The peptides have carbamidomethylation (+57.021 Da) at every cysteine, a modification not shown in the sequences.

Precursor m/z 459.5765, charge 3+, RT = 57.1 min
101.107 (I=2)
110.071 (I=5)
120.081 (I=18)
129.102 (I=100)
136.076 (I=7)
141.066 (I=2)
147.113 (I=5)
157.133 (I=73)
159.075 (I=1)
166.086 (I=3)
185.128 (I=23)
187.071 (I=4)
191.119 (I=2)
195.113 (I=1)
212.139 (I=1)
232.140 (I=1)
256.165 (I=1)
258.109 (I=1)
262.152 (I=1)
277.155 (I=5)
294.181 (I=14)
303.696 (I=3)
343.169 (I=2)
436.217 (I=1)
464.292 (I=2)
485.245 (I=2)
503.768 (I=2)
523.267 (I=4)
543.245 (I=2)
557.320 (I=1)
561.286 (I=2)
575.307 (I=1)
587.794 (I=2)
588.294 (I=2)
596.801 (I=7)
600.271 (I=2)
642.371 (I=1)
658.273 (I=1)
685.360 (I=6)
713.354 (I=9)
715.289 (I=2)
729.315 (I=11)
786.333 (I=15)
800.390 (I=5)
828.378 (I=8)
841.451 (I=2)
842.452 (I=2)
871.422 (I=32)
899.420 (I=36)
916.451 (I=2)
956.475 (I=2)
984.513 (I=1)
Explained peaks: 166.086: y1, 294.181: y2, 503.768: y9²⁺, 561.286: y10²⁺, 596.801: y11²⁺, 185.128: b2, 256.165: b3, 277.155: y2-NH3, 587.794: y11-H2O²⁺, 157.133: a2, 258.109: ADA internal, 101.107: Imm-K, 120.081: Imm-F, 588.294: y11-H2O²⁺+i
Interpretation: ALADAAREN[+0.9840]GLKF
Confidence: probable, 90%
Could also be: none found
Modifications: deamidation on N9; Backbone bonds with an ion: 5 of 12; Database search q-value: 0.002

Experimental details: Biological source: Streptococcus mutans serotype C. Experimental condition: material: cytoplasmic membrane; medium: Terleckyj defined medium; genotype: sfp deletion. Proteins were cut into peptides with trypsin. For these measurements the instrument was Q Exactive HF.